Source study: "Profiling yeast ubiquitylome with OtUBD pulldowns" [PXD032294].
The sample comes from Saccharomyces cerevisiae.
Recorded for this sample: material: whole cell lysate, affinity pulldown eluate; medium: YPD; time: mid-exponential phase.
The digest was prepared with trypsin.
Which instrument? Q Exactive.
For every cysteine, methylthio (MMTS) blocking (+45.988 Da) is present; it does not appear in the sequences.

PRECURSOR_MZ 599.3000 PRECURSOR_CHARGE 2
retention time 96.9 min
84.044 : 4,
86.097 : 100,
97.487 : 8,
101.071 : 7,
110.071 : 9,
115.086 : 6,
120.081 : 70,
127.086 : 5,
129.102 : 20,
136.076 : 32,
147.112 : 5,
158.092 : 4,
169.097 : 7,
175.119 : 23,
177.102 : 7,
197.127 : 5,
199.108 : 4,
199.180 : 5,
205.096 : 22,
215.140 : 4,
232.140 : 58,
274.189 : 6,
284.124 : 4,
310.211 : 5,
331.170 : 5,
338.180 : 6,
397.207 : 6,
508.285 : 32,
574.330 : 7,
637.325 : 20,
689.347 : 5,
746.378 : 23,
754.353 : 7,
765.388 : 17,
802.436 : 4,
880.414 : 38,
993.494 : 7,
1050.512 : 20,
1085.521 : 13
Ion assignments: 84.044: E-H2O immonium | 86.097: L/I immonium | 101.071: Q immonium | 120.081: F immonium | 136.076: Y immonium | 158.092: y1-NH3 | 175.119: y1 | 177.102: a2 | 205.096: b2 | 338.180: y2 | 508.285: y4 | 637.325: y5 | 765.388: y6 | 880.414: y7 | 993.494: y8 | 1050.512: y9
Ranked matches: {"FGLDQEGIYR": 0.99}
Mods: none
Monoisotopic mass: 1196.5826 Da
Explained intensity: 65%
Cleavages seen: 8 of 9
Protein: RHO GTPase-activating protein RGD1 (RGD1, P38339)
Position in protein: 499-508
Residues the ladder does not order: G7-I8